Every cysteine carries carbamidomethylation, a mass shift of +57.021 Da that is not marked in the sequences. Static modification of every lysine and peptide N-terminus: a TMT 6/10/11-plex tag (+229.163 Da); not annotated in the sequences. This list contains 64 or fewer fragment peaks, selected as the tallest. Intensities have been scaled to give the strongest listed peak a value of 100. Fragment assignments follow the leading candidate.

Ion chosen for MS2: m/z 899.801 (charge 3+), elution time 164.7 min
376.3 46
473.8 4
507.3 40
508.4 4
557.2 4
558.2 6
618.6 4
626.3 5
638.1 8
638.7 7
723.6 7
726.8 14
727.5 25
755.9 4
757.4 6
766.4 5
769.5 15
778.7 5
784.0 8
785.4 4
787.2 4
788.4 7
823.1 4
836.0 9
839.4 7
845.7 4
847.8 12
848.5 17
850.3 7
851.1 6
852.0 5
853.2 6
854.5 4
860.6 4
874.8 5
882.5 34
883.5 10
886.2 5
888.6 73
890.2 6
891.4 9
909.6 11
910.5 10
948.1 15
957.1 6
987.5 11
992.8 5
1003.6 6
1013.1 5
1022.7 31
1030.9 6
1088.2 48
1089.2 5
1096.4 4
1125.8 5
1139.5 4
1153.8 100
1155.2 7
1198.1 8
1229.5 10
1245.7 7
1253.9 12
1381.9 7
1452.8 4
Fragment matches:
mz,ion
376.3,y1
507.3,y2
508.4,y2 13C
626.3,b4
726.8,b11++
784.0,b12++
785.4,y4
847.8,b13++
882.5,b14-H2O++
891.4,b14++
948.1,b15-H2O++
957.1,b15++
1003.6,y6
1125.8,b8
1245.7,y8
1253.9,b9
1381.9,b10
1452.8,b11
Proposed sequence: IAVIEQELQQANQSMM(ox)MMK (low); alternatively IAVIEQELQQANQSM(ox)MMMK (very low); alternatively IAVIEQELQQANQSMMM(ox)MK (very low)
Too few site-determining ions to place the modification firmly.
Organism: Paratrimastix pyriformis

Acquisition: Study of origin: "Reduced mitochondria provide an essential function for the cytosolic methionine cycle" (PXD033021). organism=Paratrimastix pyriformis. Experimental condition: material: cells; tmt channels: differential centrifugation subcellular fractions (LOPIT). Proteins were digested with trypsin. Fragment spectra were generated by CID and measured on Orbitrap Fusion. Fragment masses are of low resolution, good to about 0.5 m/z.